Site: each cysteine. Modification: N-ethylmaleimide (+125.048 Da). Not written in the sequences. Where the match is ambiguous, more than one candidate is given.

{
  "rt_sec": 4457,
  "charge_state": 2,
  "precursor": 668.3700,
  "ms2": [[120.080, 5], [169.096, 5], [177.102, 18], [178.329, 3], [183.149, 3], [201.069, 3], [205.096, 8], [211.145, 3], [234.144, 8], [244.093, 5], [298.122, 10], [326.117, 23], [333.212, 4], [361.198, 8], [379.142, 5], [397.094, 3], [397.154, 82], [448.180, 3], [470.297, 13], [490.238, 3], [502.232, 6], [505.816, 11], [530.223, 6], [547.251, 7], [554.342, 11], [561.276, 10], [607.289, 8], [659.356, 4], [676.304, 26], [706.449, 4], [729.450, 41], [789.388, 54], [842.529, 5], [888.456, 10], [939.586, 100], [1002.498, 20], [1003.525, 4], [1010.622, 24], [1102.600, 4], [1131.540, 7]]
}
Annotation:
* 234.14 = y_2 +SK
* 333.21 = y_3 +V
* 729.45 = y_7
* 842.53 = y_8 +L
* 939.59 = y_9 +P
* 470.30 = y_9(2+)
* 1010.62 = y_10 +A
* 505.82 = y_10(2+)
* 554.34 = y_11(2+) +P
* 326.12 = b_2 +CP
* 397.15 = b_3 +A
* 607.29 = b_5 +PL
* 1003.53 = b_9
* 1102.60 = b_10 +V
* 379.14 = b_3-H2O
* 201.07 = a_1
* 298.12 = a_2
* 169.10 = internal-PA
* 183.15 = internal-PL-CO
* 211.15 = internal-PL
Peptide candidates:
* CPAPLPLSVVSK: 99%
PTMs: only the fixed ones; Molecular formula: C61H102N14O17S; Theoretical neutral mass: 1334.7268 Da; Precursor error: -1.0 ppm; Explained intensity: 64%; Cleavages seen: 7 of 11; Observed mass: 1334.725 Da; Order not fixed by the main ion series: P6-V9, S11-K12
Probable second peptide in the scan: GFENVLDAEWR (2+, m/z 668.32): b_2 205.10, y_2 361.20, b_4 448.18, y_3 490.24, b_5 547.25, y_4 561.28, y_5 676.30, y_6 789.39, y_7 888.46, y_8 1002.50, y_9 1131.54

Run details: Organisms in this study: Yarrowia lipolytica and Rhodotorula toruloides. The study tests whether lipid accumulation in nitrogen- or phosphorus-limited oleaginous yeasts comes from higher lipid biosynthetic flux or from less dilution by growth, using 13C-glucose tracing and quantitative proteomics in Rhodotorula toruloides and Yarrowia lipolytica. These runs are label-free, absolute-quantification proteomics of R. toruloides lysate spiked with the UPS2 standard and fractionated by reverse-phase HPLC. Conditions of this sample: strain: IFO0880; material: cells; method: label-free data-dependent acquisition, Orbitrap Fusion Lumos. The peptides come from proteins digested with trypsin. The method of fragmentation was HCD.